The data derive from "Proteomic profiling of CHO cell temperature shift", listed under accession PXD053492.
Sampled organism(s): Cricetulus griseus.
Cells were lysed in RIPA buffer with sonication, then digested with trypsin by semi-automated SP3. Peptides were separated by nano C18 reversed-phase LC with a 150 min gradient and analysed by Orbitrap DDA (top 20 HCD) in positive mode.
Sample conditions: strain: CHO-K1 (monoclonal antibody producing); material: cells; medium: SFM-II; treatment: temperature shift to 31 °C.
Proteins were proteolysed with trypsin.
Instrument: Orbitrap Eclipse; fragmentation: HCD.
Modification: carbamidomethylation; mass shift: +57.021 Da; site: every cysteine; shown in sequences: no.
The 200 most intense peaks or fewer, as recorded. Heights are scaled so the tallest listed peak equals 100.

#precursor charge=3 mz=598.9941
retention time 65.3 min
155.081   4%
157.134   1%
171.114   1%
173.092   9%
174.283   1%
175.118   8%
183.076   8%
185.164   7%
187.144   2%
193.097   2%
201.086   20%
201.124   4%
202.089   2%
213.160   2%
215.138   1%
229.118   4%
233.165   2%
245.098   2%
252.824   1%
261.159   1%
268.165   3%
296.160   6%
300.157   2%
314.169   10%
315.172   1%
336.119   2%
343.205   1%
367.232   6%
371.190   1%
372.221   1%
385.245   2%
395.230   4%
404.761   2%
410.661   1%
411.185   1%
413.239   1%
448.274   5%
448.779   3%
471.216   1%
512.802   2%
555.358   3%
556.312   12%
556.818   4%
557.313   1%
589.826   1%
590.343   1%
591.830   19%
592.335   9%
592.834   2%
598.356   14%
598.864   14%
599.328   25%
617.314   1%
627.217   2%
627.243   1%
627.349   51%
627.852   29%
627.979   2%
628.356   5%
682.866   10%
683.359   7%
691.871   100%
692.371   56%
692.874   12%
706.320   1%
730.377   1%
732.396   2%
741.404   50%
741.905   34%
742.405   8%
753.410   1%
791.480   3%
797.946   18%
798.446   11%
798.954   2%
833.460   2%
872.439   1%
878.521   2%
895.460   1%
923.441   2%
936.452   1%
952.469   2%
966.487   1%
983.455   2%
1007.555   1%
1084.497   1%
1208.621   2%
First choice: EALVEAASESPRPALVR, high
Molecular formula: C77H131N23O26
Monoisotopic mass: 1793.9636 Da
Share of listed intensity explained: 83%
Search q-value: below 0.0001
Observed mass: 1793.960 Da
Marked peaks: 173.092 a2 | 175.118 y1 | 183.076 b2-H2O | 185.164 internal-LV-CO | 201.086 b2 | 201.124 internal-VE-CO | 202.089 b2 M+1 | 213.160 internal-LV | 229.118 internal-VE | 296.160 b3-H2O | 300.157 internal-VEA | 314.169 b3 | 315.172 b3 M+1 | 371.190 internal-VEAA | 385.245 a4 | 395.230 b4-H2O | 404.761 y7 2+ | 413.239 b4 | 448.274 y8 2+ | 448.779 y8 2+ M+1 | 512.802 y9 2+ | 555.358 y5 | 556.312 y10 2+ | 556.818 y10 2+ M+1 | 591.830 y11 2+ | 592.335 y11 2+ M+1 | 592.834 y11 2+ M+2 | 627.349 y12 2+ | 627.852 y12 2+ M+1 | 628.356 y12 2+ M+2 | 682.866 y13-H2O 2+ | 683.359 y13-NH3 2+ | 691.871 y13 2+ | 692.371 y13 2+ M+1 | 692.874 y13 2+ M+2 | 732.396 y14-H2O 2+ | 741.404 y14 2+ | 741.905 y14 2+ M+1 | 742.405 y14 2+ M+2 | 791.480 y7-NH3 | 797.946 y15 2+ | 798.446 y15 2+ M+1 | 798.954 y15 2+ M+2 | 833.460 y16 2+ | 878.521 y8-NH3 | 1007.555 y9-NH3